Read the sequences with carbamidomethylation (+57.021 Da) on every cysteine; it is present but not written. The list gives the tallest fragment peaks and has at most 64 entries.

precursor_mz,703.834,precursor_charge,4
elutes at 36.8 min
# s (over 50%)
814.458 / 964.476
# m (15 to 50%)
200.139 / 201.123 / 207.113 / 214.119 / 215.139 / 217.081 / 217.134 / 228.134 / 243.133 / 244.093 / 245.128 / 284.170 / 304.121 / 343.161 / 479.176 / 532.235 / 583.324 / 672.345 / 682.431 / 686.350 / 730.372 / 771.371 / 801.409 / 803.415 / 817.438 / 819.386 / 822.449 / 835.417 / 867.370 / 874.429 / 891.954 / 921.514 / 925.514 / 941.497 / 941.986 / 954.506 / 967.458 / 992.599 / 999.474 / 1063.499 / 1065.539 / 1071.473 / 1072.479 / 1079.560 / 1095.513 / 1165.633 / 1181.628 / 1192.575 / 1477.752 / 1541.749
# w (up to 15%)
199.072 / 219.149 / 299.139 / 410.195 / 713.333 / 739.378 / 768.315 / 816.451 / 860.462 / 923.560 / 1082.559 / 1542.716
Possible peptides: {"DTGDAEQDVVIKPGM(ox)M(ox)YLIWAYHK": "fairly confident"}
PTMs: oxidation on M15 and oxidation on M16; Molecular formula: C126H190N30O39S2; Calculated monoisotopic mass: 2811.3248 Da; Explained intensity: 15%; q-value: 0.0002; Measured neutral mass: 2811.307 Da; Order not fixed by the main ion series: D1-T2, G3-V9, P13-G14, M15-L18, I19-Y22, H23-K24
Ions assigned: 284.170 (y2) | 817.438 (y6) | 1541.749 (y12) | 771.371 (y12^2) | 835.417 (y13^2) | 891.954 (y14^2) | 941.497 (y15^2) | 217.081 (b2) | 713.333 (b14^2) | 803.415 (y13-64^2) | 199.072 (b2-18)

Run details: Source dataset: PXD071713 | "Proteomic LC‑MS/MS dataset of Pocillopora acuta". This sample is of Pocillopora acuta origin. The sample: material: whole larvae (pool of 10); time: stage 4 settler. The enzyme used for digestion was trypsin. Spectra from Q Exactive HF, fragmentation method HCD.